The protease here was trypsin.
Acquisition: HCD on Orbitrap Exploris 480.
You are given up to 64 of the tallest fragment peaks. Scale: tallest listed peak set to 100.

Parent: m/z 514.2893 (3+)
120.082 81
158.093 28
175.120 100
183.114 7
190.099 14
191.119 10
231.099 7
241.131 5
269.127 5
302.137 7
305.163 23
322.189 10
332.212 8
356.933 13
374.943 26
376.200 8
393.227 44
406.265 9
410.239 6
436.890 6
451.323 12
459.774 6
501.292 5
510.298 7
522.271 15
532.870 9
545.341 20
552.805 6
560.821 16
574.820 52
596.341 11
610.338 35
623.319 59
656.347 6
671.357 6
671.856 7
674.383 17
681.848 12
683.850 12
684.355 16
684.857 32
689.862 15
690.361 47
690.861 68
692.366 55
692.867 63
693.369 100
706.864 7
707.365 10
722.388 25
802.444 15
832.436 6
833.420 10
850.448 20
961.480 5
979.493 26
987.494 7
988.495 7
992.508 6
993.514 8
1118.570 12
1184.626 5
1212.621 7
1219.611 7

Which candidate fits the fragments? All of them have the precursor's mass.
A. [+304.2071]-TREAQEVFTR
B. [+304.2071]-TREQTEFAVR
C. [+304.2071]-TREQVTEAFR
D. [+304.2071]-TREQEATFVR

Selected: C, [+304.2071]-TREQVTEAFR.

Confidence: near certain, 99%
What each peak is:
immonium F 120.082
y1-NH3 158.093
y1 175.120
TE internal 231.099
TEA internal 302.137
y2-NH3 305.163
y2 322.189
y3-NH3 376.200
y3 393.227
b1 406.265
b4++ 410.239
b5++ 459.774
b6-H2O++ 501.292
b6++ 510.298
y4 522.271
b2-NH3 545.341
b7++ 574.820
b8++ 610.338
y5 623.319
b3-NH3 674.383
y6 722.388
b4-NH3 802.444
y7-H2O 832.436
y7-NH3 833.420
y7 850.448
y8-H2O 961.480
y8 979.493
y9-NH3 1118.570